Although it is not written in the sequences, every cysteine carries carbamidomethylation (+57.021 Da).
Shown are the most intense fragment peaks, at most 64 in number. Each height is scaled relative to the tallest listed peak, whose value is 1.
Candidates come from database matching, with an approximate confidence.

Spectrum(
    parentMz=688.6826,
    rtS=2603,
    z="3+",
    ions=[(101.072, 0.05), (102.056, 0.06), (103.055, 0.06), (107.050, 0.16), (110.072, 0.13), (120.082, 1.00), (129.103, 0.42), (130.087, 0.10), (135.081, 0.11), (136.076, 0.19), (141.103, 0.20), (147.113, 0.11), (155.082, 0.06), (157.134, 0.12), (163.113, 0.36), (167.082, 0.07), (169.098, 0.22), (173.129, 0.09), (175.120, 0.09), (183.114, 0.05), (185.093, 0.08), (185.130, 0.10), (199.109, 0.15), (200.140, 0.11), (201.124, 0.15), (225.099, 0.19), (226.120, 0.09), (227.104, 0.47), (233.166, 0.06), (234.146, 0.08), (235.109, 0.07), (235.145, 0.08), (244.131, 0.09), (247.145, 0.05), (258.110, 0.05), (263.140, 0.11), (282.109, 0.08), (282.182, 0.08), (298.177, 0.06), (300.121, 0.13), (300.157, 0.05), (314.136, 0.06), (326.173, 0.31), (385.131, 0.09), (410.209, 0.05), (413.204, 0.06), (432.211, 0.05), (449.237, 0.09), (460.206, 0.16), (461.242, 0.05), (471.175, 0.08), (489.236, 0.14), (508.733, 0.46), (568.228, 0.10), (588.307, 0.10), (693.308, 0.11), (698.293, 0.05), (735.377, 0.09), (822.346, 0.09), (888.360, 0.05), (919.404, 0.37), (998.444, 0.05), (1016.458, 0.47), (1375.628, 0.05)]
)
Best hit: LSPEVYVFLPPEEDQSSK (99%)
Modifications: none
Theoretical neutral mass: 2063.0099 Da
Mass error: +7.8 ppm
Matched intensity: 68%
Cleavages seen: 9 of 17
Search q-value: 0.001
Protein match: Immunoglobulin heavy constant epsilon (IGHE, A0A9L0S2W4)
Location: 326-343
Residues whose order the peaks leave open: L1-S2, E4-L9, E13-D14, Q15-S16
Fragment annotation:
immonium Q: 101.072
immonium E: 102.056
immonium F: 120.082
y1-H2O: 129.103
y1-NH3: 130.087
immonium Y: 136.076
y1: 147.113
internal SP-H2O: 167.082
a2: 173.129
b2-H2O: 183.114
internal SP: 185.093
internal PE-CO: 199.109
b2: 201.124
internal PE: 227.104
y2: 234.146
internal VY-CO: 235.145
internal VF: 247.145
internal VY: 263.140
b3: 298.177
internal SPE: 314.136
internal PEV: 326.173
internal YVF: 410.209
internal SPEV: 413.204
y4-NH3: 432.211
y4: 449.237
y8^2: 460.206
internal PEED: 471.175
internal PEVY: 489.236
y9^2: 508.733
internal PPEED: 568.228
internal PEVYV: 588.307
y6: 693.308
internal PEVYVF: 735.377
y7: 822.346
y8: 919.404
y9-H2O: 998.444
y9: 1016.458

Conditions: Sample organism: Equus caballus. Sample conditions: material: synovial fluid; extract: native (no depletion). Peptides were produced with trypsin as the protease. The instrument was Q Exactive.